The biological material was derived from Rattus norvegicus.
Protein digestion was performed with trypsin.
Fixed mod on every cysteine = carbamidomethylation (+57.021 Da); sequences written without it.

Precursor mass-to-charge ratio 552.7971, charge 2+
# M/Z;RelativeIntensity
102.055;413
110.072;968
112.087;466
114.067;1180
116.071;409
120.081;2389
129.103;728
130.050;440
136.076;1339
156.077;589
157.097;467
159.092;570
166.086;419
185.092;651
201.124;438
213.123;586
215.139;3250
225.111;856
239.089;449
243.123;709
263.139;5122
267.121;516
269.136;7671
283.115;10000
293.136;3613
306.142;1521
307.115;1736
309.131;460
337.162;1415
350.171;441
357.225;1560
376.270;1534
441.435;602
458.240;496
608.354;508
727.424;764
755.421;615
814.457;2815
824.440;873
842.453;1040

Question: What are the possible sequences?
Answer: ISRPPGFSPF
ID confidence: almost certain

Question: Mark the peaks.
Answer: 112.087 (R-NH3 immonium), 120.081 (F immonium), 166.086 (y1), 201.124 (b2), 263.139 (y2), 350.171 (y3), 357.225 (b3), 608.354 (b6), 727.424 (a7), 755.421 (b7), 814.457 (a8), 824.440 (b8-H2O), 842.453 (b8)